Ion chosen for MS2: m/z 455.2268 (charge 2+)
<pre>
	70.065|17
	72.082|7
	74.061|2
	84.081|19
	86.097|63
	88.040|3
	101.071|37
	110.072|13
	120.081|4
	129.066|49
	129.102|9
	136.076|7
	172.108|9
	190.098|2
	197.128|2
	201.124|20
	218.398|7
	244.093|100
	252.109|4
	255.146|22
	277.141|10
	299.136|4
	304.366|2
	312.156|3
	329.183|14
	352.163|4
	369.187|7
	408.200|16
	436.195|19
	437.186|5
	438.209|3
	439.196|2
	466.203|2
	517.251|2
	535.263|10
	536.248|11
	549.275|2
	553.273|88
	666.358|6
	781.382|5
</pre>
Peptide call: GADLPSNHV
Assignment confidence: 0.99
Elemental formula: C38H60N12O14
Bond coverage: 5 of 8
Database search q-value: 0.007
Protein: Protein arginine N-methyltransferase 5 (PRMT5, O14744)
Location: 209-217
Fragment annotation:
y2: 255.146
y3: 369.187
y5: 553.273
y5^2+: 277.141
y6: 666.358
y7: 781.382
b2: 129.066
b3: 244.093
y3-NH3: 352.163
y4-H2O: 438.209
y4-NH3: 439.196
y5-H2O: 535.263
y5-NH3: 536.248
a2: 101.071
int(NH): 252.109
int(PSN): 299.136
int(PSNH): 436.195
imm. P: 70.065
imm. V: 72.082
imm. L/I: 86.097
imm. D: 88.040
imm. H: 110.072

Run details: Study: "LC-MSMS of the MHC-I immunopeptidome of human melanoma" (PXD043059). The sample was obtained from Homo sapiens. Experimental condition: extract: MHC class I immunoprecipitated peptides. Protease: none. Tandem mass spectra were obtained on orbitrap.